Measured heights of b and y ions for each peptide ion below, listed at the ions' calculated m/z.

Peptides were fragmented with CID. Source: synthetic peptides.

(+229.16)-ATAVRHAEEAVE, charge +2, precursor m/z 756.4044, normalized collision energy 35
301.207	30	b1
402.255	20	b2
433.264	20	b6^2+
468.782	50	b7^2+
473.292	40	b3
533.304	200	b8^2+
572.361	40	b4
576.251	10	y5
597.825	569	b9^2+
606.304	10	y11^2+
633.344	999	b10^2+
647.288	20	y6
682.878	939	b11^2+
728.462	80	b5
784.347	30	y7
865.521	10	b6
936.558	10	b7
940.448	40	y8
1039.517	30	y9
1065.600	10	b8
1110.554	20	y10
1194.643	10	b9
1211.601	60	y11
1265.680	20	b10

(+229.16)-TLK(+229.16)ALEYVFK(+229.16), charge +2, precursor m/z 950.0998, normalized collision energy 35
331.218	70	b1
376.276	400	y1
444.302	100	b2
493.344	40	b5^2+
514.305	10	y6^2+
523.344	719	y2
549.823	10	y7^2+
557.865	280	b6^2+
622.413	280	y3
639.397	320	b7^2+
688.931	150	b8^2+
728.452	200	y8^2+
762.466	120	b9^2+
784.994	230	y9^2+
785.476	939	y4
801.560	649	b3
872.597	999	b4
914.518	420	y5
985.681	340	b5
1027.603	330	y6
1098.640	549	y7
1114.724	799	b6
1277.787	519	b7
1376.855	549	b8
1455.898	170	y8
1523.924	310	b9
1568.982	110	y9

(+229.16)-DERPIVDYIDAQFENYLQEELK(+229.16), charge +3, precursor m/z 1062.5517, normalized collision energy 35
315.674	10	b3^2+
345.197	160	b1
376.276	150	y1
470.277	30	b6^2+
474.240	30	b2
489.360	140	y2
527.790	559	b7^2+
609.322	40	b8^2+
618.402	150	y3
630.341	40	b3
633.351	20	y8^2+
665.864	70	b9^2+
723.377	999	b10^2+
747.445	250	y4
758.896	120	b11^2+
822.925	300	b12^2+
835.435	10	y11^2+
840.478	30	b5
870.954	10	y12^2+
875.504	340	y5
896.459	190	b13^2+
928.467	30	y13^2+
939.546	30	b6
960.981	190	b14^2+
985.009	30	y14^2+
988.588	310	y6
1018.002	130	b15^2+
1054.573	100	b7
1099.534	430	b16^2+
1124.055	10	y16^2+
1151.651	120	y7
1156.076	330	b17^2+
1217.636	40	b8
1220.105	290	b18^2+
1265.694	150	y8
1278.657	20	y19^2+
1284.626	260	b19^2+
1330.720	60	b9
1349.148	110	b20^2+
1356.708	40	y20^2+
1394.736	100	y9
1405.690	230	b21^2+
1421.229	360	y21^2+
1445.747	110	b10
1516.785	100	b11
1541.805	100	y10
1644.843	40	b12
1669.864	30	y11
1740.901	230	y12
1791.911	20	b13
1855.927	30	y13
1920.954	30	b14
1969.012	40	y14

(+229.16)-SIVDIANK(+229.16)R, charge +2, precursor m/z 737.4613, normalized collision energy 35
317.202	110	b1
415.774	260	y5^2+
430.286	150	b2
473.288	40	y6^2+
522.822	20	y7^2+
529.355	110	b3
532.377	50	y2
579.364	40	y8^2+
644.382	979	b4
646.420	60	y3
650.405	160	b8^2+
717.457	130	y4
757.466	60	b5
828.503	50	b6
830.541	999	y5
942.546	30	b7
945.568	190	y6
1044.636	180	y7
1157.720	80	y8
1299.804	110	b8

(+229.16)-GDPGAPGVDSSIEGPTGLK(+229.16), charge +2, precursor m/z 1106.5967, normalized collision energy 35
376.276	180	y1
402.219	979	b2
489.360	80	y2
499.271	20	b3
546.381	180	y3
556.293	220	b4
627.330	549	b5
647.429	20	y4
724.383	30	b6
744.482	120	y5
781.404	50	b7
793.435	90	y14^2+
801.503	759	y6
880.473	140	b8
905.991	160	y17^2+
930.546	250	y7
963.505	20	y18^2+
995.500	769	b9
1043.630	120	y8
1082.532	60	b10
1130.662	100	y9
1169.564	70	b11
1217.694	999	y10
1282.648	100	b12
1332.721	180	y11
1411.690	360	b13
1431.789	20	y12
1468.712	40	b14
1488.811	30	y13
1585.864	689	y14
1656.901	60	y15
1666.812	40	b16
1713.922	20	y16
1723.834	20	b17
1810.975	869	y17
1836.918	130	b18

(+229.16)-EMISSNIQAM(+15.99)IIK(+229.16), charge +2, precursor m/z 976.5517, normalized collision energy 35
359.213	333	b1
376.276	999	y1
489.360	666	y2
490.253	666	b2
602.444	666	y3
603.337	999	b3
690.369	333	b4
891.444	666	b6
948.575	666	y6
1004.528	999	b7
1132.587	666	b8
1203.624	666	b9
1349.766	666	y10
1350.660	666	b10
1463.744	333	b11
1576.828	333	b12

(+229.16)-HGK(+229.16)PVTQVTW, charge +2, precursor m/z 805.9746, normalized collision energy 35
306.145	20	y2
367.229	80	b1
424.251	10	b2
489.318	130	b5^2+
533.272	10	y4
539.842	70	b6^2+
603.872	659	b7^2+
634.320	10	y5
653.406	999	b8^2+
703.930	729	b9^2+
733.388	40	y6
781.508	270	b3
830.441	70	y7
977.630	90	b5
1078.677	30	b6
1187.699	20	y8
1206.736	20	b7
1244.720	120	y9
1305.804	20	b8

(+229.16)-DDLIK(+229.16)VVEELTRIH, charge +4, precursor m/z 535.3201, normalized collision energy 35
156.077	20	y1
320.200	50	y5^2+
384.722	50	y6^2+
425.262	50	y3
449.243	50	y7^2+
460.224	50	b2
498.777	50	y8^2+
522.329	949	b5^2+
526.310	290	y4
548.311	20	y9^2+
560.352	30	y12^3+
571.863	999	b6^2+
573.308	250	b3
621.397	370	b7^2+
624.040	330	b12^3+
639.394	120	y5
661.735	729	b13^3+
686.392	310	b4
726.940	70	y10^2+
750.440	420	b9^2+
768.436	130	y6
806.982	10	b10^2+
897.479	260	y7
996.547	40	y8

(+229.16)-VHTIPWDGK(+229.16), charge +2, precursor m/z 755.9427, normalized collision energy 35
329.239	120	b1
376.276	30	y1
416.232	10	y5^2+
433.297	539	y2
466.298	100	b2
472.774	10	y6^2+
523.298	100	y7^2+
539.798	20	b7^2+
548.324	50	y3
567.345	220	b3
568.309	50	b8^2+
591.827	60	y8^2+
680.429	460	b4
734.403	360	y4
777.482	20	b5
831.456	999	y5
944.540	130	y6
963.561	20	b6
1045.588	130	y7
1078.588	330	b7
1182.647	140	y8